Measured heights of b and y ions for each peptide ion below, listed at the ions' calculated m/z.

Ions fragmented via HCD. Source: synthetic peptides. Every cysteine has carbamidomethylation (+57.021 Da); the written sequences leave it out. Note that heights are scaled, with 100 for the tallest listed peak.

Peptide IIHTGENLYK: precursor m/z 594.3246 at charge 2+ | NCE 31
> 147.113 ... 13 = y1
> 227.175 ... 5 = b2
> 310.176 ... 13 = y2
> 364.234 ... 18 = b3
> 383.198 ... 1 = b7++
> 423.260 ... 2 = y3
> 465.282 ... 3 = b4
> 481.241 ... 100 = y8++
> 537.303 ... 3 = y4
> 537.783 ... 16 = y9++
> 651.346 ... 2 = b6
> 723.367 ... 22 = y6
> 765.389 ... 9 = b7
> 824.415 ... 43 = y7
> 878.473 ... 10 = b8
> 961.474 ... 38 = y8
> 1041.536 ... 3 = b9

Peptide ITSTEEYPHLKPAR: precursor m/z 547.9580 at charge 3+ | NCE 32
> 175.119 ... 23 = y1
> 215.139 ... 38 = b2
> 343.209 ... 53 = y3
> 361.227 ... 18 = y6++
> 403.219 ... 12 = b4
> 409.753 ... 43 = y7++
> 471.304 ... 32 = y4
> 491.285 ... 15 = y8++
> 555.806 ... 14 = y9++
> 584.388 ... 20 = y5
> 620.328 ... 33 = y10++
> 670.852 ... 22 = y11++
> 714.367 ... 100 = y12++
> 764.891 ... 46 = y13++
> 818.500 ... 90 = y7
> 981.563 ... 15 = y8

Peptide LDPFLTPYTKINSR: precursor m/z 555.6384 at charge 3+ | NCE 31
> 175.119 ... 9 = y1
> 229.118 ... 24 = b2
> 309.190 ... 4 = y5++
> 359.714 ... 4 = y6++
> 376.194 ... 9 = y3
> 441.246 ... 13 = y7++
> 473.239 ... 2 = b4
> 489.278 ... 22 = y4
> 489.772 ... 100 = y8++
> 540.296 ... 60 = y9++
> 596.838 ... 58 = y10++
> 617.373 ... 9 = y5
> 670.372 ... 64 = y11++
> 718.421 ... 13 = y6
> 718.898 ... 49 = y12++
> 776.412 ... 7 = y13++
> 881.484 ... 4 = y7
> 978.537 ... 42 = y8
> 1079.584 ... 9 = y9
> 1192.668 ... 4 = y10

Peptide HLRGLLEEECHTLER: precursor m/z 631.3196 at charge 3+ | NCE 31
> 175.119 ... 57 = y1
> 204.129 ... 5 = b3++
> 251.150 ... 17 = b2
> 289.182 ... 9 = b5++
> 304.162 ... 14 = y2
> 328.180 ... 36 = y5++
> 345.724 ... 27 = b6++
> 407.251 ... 7 = b3
> 408.195 ... 58 = y6++
> 410.245 ... 55 = b7++
> 417.246 ... 35 = y3
> 472.716 ... 18 = y7++
> 474.767 ... 52 = b8++
> 518.293 ... 100 = y4
> 537.238 ... 23 = y8++
> 539.288 ... 54 = b9++
> 577.357 ... 13 = b5
> 601.759 ... 8 = y9++
> 619.303 ... 41 = b10++
> 655.352 ... 83 = y5
> 658.301 ... 3 = y10++
> 687.833 ... 23 = b11++
> 690.441 ... 16 = b6
> 738.357 ... 14 = b12++
> 743.354 ... 4 = y12++
> 794.899 ... 7 = b13++
> 815.383 ... 50 = y6
> 819.484 ... 32 = b7
> 821.404 ... 12 = y13++
> 859.420 ... 26 = b14++
> 877.946 ... 14 = y14++
> 944.425 ... 21 = y7
> 948.526 ... 23 = b8
> 1073.468 ... 16 = y8
> 1077.569 ... 35 = b9
> 1202.511 ... 8 = y9
> 1237.599 ... 9 = b10

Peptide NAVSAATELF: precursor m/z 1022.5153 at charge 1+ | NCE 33
> 166.086 ... 8 = y1
> 186.087 ... 56 = b2
> 279.170 ... 14 = y2
> 285.156 ... 100 = b3
> 372.188 ... 22 = b4
> 443.225 ... 17 = b5
> 514.262 ... 23 = b6
> 615.310 ... 9 = b7
> 744.352 ... 5 = b8
> 857.436 ... 1 = b9

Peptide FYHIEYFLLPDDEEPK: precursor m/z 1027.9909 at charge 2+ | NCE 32
> 147.113 ... 6 = y1
> 244.166 ... 46 = y2
> 311.139 ... 3 = b2
> 373.208 ... 3 = y3
> 448.198 ... 100 = b3
> 502.251 ... 11 = y4
> 561.282 ... 16 = b4
> 617.278 ... 12 = y5
> 662.342 ... 6 = b10++
> 690.325 ... 24 = b5
> 732.305 ... 2 = y6
> 804.396 ... 2 = y13++
> 829.357 ... 60 = y7
> 853.388 ... 14 = b6
> 872.925 ... 6 = y14++
> 942.441 ... 19 = y8
> 1000.456 ... 14 = b7
> 1055.526 ... 11 = y9
> 1113.540 ... 13 = b8
> 1202.594 ... 12 = y10
> 1226.625 ... 7 = b9
> 1365.657 ... 10 = y11
> 1494.700 ... 13 = y12
> 1607.784 ... 6 = y13